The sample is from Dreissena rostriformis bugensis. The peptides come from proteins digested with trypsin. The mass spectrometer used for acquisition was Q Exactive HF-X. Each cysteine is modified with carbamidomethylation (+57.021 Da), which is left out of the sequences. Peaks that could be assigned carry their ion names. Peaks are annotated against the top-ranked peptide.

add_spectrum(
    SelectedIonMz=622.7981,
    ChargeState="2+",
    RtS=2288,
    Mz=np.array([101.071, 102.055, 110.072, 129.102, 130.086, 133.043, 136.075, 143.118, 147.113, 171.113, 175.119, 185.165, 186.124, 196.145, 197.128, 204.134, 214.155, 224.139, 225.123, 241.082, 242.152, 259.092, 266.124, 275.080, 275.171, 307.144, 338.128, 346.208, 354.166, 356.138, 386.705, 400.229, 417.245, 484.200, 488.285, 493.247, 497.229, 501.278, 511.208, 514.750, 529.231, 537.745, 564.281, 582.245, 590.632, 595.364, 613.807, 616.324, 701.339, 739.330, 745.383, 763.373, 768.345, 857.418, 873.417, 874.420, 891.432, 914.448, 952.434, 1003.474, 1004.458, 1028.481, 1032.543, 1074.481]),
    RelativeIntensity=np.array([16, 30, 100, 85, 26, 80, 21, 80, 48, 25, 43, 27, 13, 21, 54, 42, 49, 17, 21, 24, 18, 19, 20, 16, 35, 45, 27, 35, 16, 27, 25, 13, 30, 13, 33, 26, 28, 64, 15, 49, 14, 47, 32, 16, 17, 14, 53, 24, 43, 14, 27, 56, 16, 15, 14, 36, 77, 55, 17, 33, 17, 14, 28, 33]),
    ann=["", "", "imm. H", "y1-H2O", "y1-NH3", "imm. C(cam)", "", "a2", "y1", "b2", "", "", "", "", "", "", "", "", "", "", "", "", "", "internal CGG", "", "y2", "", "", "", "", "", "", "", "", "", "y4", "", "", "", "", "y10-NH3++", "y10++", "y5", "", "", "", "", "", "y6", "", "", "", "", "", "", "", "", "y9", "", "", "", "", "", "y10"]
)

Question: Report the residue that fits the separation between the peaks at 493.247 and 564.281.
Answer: The step is 71.034; alanine (A) has residue mass 71.037 and matches it.

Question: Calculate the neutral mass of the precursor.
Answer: Taking the proton mass 1.00728 off the m/z and then multiplying by 2 gives 1243.582 Da.

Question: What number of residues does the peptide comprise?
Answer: It contains 12 residues.

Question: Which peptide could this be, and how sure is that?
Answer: GLCGGVHASVCK
Confidence in the match: 99%